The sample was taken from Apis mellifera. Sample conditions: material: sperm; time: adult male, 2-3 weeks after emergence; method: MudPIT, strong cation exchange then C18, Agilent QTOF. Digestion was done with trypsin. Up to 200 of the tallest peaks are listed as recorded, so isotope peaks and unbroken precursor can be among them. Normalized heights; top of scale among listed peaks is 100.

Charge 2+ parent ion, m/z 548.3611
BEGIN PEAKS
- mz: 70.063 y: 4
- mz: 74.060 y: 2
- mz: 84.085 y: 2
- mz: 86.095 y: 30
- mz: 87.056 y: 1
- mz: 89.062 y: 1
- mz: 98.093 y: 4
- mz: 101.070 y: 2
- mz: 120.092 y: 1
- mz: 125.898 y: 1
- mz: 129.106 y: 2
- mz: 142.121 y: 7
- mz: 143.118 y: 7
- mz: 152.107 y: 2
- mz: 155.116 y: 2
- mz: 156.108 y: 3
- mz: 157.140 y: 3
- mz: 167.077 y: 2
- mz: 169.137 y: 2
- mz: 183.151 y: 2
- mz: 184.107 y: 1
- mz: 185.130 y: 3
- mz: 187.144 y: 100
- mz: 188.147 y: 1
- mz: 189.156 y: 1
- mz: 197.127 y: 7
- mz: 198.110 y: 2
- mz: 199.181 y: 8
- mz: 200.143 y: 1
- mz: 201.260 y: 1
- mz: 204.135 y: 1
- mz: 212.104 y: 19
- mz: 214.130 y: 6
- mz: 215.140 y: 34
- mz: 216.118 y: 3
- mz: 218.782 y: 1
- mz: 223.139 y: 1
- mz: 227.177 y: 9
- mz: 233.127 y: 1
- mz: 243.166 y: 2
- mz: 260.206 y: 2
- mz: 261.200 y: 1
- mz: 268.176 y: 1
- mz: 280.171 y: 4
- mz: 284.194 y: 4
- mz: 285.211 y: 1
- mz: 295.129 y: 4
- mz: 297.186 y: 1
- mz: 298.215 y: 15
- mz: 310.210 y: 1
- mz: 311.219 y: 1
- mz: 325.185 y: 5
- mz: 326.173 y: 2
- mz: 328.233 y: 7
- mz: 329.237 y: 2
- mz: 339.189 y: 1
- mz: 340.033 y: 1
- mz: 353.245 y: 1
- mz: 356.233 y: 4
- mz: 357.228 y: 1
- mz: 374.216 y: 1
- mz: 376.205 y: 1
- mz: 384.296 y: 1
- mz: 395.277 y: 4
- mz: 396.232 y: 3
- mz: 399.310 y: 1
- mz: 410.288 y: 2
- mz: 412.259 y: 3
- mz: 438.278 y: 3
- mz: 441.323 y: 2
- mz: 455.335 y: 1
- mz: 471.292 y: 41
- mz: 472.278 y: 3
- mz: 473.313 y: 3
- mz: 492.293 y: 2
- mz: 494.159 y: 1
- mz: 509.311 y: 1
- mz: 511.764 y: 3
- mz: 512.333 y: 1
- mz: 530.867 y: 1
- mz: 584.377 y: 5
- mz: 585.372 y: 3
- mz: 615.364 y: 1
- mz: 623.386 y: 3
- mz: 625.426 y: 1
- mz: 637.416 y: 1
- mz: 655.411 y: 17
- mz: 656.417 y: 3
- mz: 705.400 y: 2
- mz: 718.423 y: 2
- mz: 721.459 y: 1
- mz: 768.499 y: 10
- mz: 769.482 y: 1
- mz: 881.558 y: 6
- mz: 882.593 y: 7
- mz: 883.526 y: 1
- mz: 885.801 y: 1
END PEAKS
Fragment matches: y2 +IK at 260.206; y4 +PN at 471.292; y5 +L at 584.377; y6 +A at 655.411; y7 +L at 768.499; y8 +L at 881.558; b2 +TI at 215.140; b3 +L at 328.233; b4 +L at 441.323; b5 +A at 512.333; b6 +L at 625.426; y1-H2O at 129.106; y2-NH3 at 243.166; y3-H2O at 356.233; b2-H2O at 197.127; b3-H2O at 310.210; a1 at 74.060; a2 at 187.144; internal PN-CO at 184.107; internal LA at 185.130; internal IL-CO at 199.181; internal PN at 212.104; internal IL at 227.177; internal LLA at 298.215; internal LPN at 325.185; internal LPNI at 438.278; immonium P at 70.063; immonium L/I at 86.095; immonium N at 87.056; a2 iso1 at 188.147; b3 iso1 at 329.237; y5 iso1 at 585.372; y6 iso1 at 656.417
Best candidate: TILLALPNIK
Confidence: 99%
Elemental formula: C52H94N12O13 | Precursor mass error: +1.2 ppm | Bond coverage: 6 of 9 | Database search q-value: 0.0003 | Protein match: RNA-binding protein 25 (LOC100577453, A0A7M7MKU6) | Residues: 126-135 | Neutral mass: 1094.708 Da | Residues whose order the peaks leave open: T1-I2, P7-N8, I9-K10